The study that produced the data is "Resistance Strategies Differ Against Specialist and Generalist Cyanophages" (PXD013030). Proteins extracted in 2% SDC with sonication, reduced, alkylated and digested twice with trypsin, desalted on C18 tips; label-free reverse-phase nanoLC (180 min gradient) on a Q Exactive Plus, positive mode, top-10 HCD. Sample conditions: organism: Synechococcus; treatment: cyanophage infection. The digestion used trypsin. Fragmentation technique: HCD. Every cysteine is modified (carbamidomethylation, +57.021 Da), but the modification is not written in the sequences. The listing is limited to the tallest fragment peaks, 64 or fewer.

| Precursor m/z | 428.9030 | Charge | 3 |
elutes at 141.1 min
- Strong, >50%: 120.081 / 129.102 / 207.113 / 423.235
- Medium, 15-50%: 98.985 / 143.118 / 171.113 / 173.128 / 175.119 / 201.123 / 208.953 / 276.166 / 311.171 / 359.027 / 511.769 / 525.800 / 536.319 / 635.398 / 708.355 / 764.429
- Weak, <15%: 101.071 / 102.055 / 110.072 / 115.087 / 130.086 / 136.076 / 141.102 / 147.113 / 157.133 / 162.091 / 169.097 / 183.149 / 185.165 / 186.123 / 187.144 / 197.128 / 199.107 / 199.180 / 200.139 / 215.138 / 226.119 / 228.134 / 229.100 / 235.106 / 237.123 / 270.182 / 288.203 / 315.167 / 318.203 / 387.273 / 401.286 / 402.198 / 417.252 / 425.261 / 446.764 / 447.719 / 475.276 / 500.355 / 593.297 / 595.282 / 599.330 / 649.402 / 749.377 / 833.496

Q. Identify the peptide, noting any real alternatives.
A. {"SFTGKDLLFTR": "99%"}

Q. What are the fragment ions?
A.
y1	175.119
y2	276.166
y3	423.235
y4	536.319
y5	649.402
y6	764.429
y7^2+	446.764
y8^2+	475.276
y9^2+	525.800
y10^2+	599.330
b2	235.106
b7	749.377
a2	207.113
int(GK)	186.123
int(TGKD)	402.198
immonium F	120.081